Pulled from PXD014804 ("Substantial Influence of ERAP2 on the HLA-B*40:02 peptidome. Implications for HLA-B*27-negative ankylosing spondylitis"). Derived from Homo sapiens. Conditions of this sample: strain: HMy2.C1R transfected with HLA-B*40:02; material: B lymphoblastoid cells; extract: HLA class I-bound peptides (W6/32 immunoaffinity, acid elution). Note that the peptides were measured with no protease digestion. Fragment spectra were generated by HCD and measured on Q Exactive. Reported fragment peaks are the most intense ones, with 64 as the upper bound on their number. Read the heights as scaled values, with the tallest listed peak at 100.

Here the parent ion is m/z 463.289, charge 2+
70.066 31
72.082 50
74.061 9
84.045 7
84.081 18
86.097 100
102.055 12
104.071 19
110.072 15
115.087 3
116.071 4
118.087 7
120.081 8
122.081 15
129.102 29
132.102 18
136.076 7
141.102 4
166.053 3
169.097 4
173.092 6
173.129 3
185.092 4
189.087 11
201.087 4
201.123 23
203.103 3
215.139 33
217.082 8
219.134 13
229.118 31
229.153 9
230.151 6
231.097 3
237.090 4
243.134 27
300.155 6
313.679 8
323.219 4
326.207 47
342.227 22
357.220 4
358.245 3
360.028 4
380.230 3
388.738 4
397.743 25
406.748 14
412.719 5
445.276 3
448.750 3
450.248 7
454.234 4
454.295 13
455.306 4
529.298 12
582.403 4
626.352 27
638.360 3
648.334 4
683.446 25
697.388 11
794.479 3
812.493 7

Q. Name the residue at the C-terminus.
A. L/I, leucine or isoleucine.

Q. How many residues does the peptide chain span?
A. A total of 8 residues.

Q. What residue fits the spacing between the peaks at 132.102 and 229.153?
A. The residue mass of proline (P) is 97.053, which matches the gap of 97.051.

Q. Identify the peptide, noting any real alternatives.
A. IETKKPPL (99%)

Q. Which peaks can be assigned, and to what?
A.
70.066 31 imm P
72.082 50 unassigned
74.061 9 imm T
84.045 7 imm E-H2O
84.081 18 imm K-NH3
86.097 100 imm L/I
102.055 12 imm E
104.071 19 unassigned
110.072 15 unassigned
115.087 3 unassigned
116.071 4 unassigned
118.087 7 unassigned
120.081 8 unassigned
122.081 15 unassigned
129.102 29 unassigned
132.102 18 y1
136.076 7 unassigned
141.102 4 unassigned
166.053 3 unassigned
169.097 4 unassigned
173.092 6 unassigned
173.129 3 unassigned
185.092 4 unassigned
189.087 11 unassigned
201.087 4 unassigned
201.123 23 unassigned
203.103 3 internal ET-CO
215.139 33 a2
217.082 8 unassigned
219.134 13 unassigned
229.118 31 unassigned
229.153 9 y2
230.151 6 internal TK
231.097 3 internal ET
237.090 4 unassigned
243.134 27 b2
300.155 6 unassigned
313.679 8 unassigned
323.219 4 unassigned
326.207 47 y3
342.227 22 y6++
357.220 4 unassigned
358.245 3 internal TKK
360.028 4 unassigned
380.230 3 unassigned
388.738 4 b7-H2O++
397.743 25 b7++
406.748 14 y7++
412.719 5 unassigned
445.276 3 unassigned
448.750 3 unassigned
450.248 7 unassigned
454.234 4 unassigned
454.295 13 unassigned
455.306 4 unassigned
529.298 12 unassigned
582.403 4 y5
626.352 27 unassigned
638.360 3 unassigned
648.334 4 unassigned
683.446 25 y6
697.388 11 unassigned
794.479 3 b7
812.493 7 y7

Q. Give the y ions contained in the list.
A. y1, y2, y3, y5, y6 and y7.

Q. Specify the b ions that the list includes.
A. b2 and b7.

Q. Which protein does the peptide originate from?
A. U2 snRNP-associated SURP motif-containing protein (U2SURP, O15042), residues 185 to 192.